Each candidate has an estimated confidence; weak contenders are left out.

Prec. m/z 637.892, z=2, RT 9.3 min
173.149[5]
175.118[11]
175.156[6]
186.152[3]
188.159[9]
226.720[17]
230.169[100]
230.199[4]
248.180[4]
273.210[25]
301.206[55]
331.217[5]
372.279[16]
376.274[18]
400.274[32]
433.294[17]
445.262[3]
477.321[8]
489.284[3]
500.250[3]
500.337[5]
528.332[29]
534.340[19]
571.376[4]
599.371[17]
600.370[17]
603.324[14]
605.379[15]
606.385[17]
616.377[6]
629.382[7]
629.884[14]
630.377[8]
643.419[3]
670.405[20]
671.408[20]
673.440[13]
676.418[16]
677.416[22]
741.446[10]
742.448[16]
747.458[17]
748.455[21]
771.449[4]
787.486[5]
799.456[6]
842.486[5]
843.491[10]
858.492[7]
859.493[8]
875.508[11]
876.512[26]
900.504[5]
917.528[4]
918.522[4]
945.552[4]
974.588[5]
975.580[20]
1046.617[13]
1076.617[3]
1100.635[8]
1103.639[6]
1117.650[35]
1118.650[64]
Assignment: (tmt)-AVQAAATGK(tmt)
Posterior probability: 99%
Modified residues: a TMT 6/10/11-plex tag on the N-terminus and a TMT 6/10/11-plex tag on K9 | Matched intensity: 49% | Cleavages seen: 8 of 8 | Observed mass: 1273.769 Da | Order not fixed by the main ion series: none
Matched peaks:
230.169  tag ion
273.210  a(1)
301.206  b(1)
372.279  a(2)
376.274  y(1)
400.274  b(2)
433.294  y(2)
500.337  a(3)
528.332  b(3)
534.340  y(3)
571.376  a(4)
599.371  b(4)
605.379  y(4)
629.382  prec-NH3++
670.405  b(5)
676.418  y(5)
741.446  b(6)
747.458  y(6)
842.486  b(7)
858.492  y(7)-NH3
875.508  y(7)
974.588  y(8)

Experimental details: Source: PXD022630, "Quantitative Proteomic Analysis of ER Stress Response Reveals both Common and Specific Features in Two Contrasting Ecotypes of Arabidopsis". The specimen is from Arabidopsis thaliana. Sample conditions: material: whole seedlings. Protein digestion was performed with trypsin. Data were collected with HCD fragmentation on Q Exactive.